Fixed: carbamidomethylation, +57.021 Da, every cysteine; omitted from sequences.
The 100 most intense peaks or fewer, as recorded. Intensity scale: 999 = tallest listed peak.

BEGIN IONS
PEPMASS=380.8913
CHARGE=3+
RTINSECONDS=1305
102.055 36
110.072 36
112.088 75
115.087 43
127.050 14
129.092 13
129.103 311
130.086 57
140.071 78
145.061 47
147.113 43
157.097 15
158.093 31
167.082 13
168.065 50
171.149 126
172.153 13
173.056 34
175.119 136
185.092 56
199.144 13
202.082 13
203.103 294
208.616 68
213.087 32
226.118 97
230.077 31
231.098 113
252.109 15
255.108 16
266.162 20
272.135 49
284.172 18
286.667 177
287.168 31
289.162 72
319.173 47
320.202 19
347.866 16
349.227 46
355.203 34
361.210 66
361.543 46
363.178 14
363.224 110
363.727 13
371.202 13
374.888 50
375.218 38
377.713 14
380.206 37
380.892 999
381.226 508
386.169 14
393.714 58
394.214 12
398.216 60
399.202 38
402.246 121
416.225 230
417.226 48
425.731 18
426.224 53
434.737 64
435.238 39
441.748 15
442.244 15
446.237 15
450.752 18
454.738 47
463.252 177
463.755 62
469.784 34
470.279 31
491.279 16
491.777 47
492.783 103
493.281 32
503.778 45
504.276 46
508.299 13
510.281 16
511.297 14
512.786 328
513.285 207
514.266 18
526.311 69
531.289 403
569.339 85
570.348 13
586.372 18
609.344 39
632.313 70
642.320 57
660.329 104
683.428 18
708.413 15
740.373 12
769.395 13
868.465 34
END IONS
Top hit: VVRVDRPGSR
Estimated probability: 0.99
Chemical formula: C47H85N19O14
Calculated monoisotopic mass: 1139.6523 Da
Precursor error: -0.2 ppm
Intensity explained: 51%
Cleavages seen: 7 of 9
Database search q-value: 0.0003
Protein: Alpha-methylacyl-CoA racemase (AMACR, Q9UHK6)
Protein positions: 31-40
Fragment annotation:
ion	m/z
y1	175.119
y3	319.173
y4	416.225
y4^2+	208.616
y5^2+	286.667
y7^2+	393.714
y9^3+	347.866
b2	199.144
b5	569.339
b6^2+	363.224
y1-NH3	158.093
y4-H2O	398.216
y4-NH3	399.202
y7-NH3	769.395
y8-NH3^2+	463.252
y9-NH3^2+	512.786
b6-NH3	708.413
a2	171.149
prec-H2O^3+	374.888
prec^3+	380.892
internal-RVD	371.202
immonium R-NH3	112.088
a2 isotope	172.153
y5^2+ isotope	287.168
b6^2+ isotope	363.727
prec^3+ isotope	381.226
y7^2+ isotope	394.214
y4 isotope	417.226
y8-NH3^2+ isotope	463.755
y9-NH3^2+ isotope	513.285
b5 isotope	570.348

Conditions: Sample species: Homo sapiens. The sample: run type: fraction series; material: kidney cortex biopsy, pooled; fraction: gel slice 15. Digest: trypsin. Which instrument? Q Exactive HF.